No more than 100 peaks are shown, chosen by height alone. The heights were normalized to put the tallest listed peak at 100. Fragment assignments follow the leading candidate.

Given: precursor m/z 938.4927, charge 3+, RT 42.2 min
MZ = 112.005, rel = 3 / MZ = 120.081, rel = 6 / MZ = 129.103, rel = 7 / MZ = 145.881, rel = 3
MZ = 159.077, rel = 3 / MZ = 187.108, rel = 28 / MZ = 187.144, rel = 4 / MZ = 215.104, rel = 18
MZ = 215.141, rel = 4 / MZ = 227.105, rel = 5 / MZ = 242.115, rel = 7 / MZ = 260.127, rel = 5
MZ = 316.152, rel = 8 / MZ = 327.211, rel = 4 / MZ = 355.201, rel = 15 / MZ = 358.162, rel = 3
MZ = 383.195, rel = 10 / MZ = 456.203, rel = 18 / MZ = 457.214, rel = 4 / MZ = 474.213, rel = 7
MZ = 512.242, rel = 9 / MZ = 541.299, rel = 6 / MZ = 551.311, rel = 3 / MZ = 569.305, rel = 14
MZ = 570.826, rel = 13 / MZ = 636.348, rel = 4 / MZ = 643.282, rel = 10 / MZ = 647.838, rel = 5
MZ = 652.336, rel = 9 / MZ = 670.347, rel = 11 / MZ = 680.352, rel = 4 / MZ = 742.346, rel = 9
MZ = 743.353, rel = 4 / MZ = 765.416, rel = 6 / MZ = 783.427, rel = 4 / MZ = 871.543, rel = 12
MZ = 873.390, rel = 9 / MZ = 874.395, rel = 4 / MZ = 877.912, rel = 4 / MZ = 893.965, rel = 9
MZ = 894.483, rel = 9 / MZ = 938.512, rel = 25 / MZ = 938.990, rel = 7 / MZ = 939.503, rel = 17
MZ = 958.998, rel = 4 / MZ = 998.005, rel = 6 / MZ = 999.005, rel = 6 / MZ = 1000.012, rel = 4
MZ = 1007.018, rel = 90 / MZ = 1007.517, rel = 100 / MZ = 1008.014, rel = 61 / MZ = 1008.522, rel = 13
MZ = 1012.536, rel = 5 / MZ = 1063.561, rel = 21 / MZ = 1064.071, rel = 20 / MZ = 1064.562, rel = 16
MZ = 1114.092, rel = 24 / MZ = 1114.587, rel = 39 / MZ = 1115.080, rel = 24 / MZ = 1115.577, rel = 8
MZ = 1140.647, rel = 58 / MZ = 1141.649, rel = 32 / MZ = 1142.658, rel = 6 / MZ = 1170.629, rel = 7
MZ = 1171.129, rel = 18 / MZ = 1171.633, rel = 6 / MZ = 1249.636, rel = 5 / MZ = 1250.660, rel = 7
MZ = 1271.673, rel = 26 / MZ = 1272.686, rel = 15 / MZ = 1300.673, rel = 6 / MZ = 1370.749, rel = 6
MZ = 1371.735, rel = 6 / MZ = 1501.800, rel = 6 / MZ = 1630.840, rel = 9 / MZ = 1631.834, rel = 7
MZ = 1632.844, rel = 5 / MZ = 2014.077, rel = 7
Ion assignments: y7 871.54, y10 +PGD 1140.65, y10(2+) 570.83, y11 +M 1271.67, y11(2+) 636.35, y12 +V 1370.75, y13 +M 1501.80, y14 +E 1630.84, y16(2+) +GV 893.97, y18(2+) +PE 1007.02, y19(2+) +L 1063.56, y20(2+) +T 1114.09, y21(2+) +I 1170.63, b2 +DV 215.10, b3 +T 316.15, y1-H2O 129.10, y18-H2O(2+) 998.01, b6-H2O 569.31, b7-H2O 670.35, b8-H2O 783.43, a2 187.11, int(TG) 159.08, int(TI-CO) 187.14, int(TI) 215.14, int(PE) 227.11, int(TGT-H2O) 242.12, int(TGT) 260.13, int(PEGV) 383.20, int(PEGVE) 512.24, int(PEGVEM) 643.28, y18(2+)+i 1007.52, y18(2+)+2i 1008.01, y18(2+)+3i 1008.52, y19(2+)+i 1064.07, y20(2+)+i 1114.59, y20(2+)+2i 1115.08, y20(2+)+3i 1115.58, y10+i 1141.65, y10+2i 1142.66, y21(2+)+i 1171.13, y21(2+)+2i 1171.63, y11+i 1272.69, y14+i 1631.83, y14+2i 1632.84
Candidate sequences:
#1 DVTGTITLPEGVEMVMPGDNVRLEIK	secure, 99%
Molecular formula: C121H205N31O41S2 | Explained intensity: 76% | Cleavages seen: 13 of 25 | Protein: Elongation factor Tu (tuf, A0A1M6M036) | Position in protein: 343-368 | Cleavage: one end was not made by the enzyme

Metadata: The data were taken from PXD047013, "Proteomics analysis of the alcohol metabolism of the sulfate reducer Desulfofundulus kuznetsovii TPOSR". Taxonomy: Desulfofundulus sp. TPOSR. The sample: strain: TPOSR (DSM 110707); genome: GCF_011393055.1; material: cells; treatment: methanol (20 mM) as electron donor; time: mid-exponential phase. The protease here was trypsin. Acquisition: HCD on Orbitrap Exploris 480.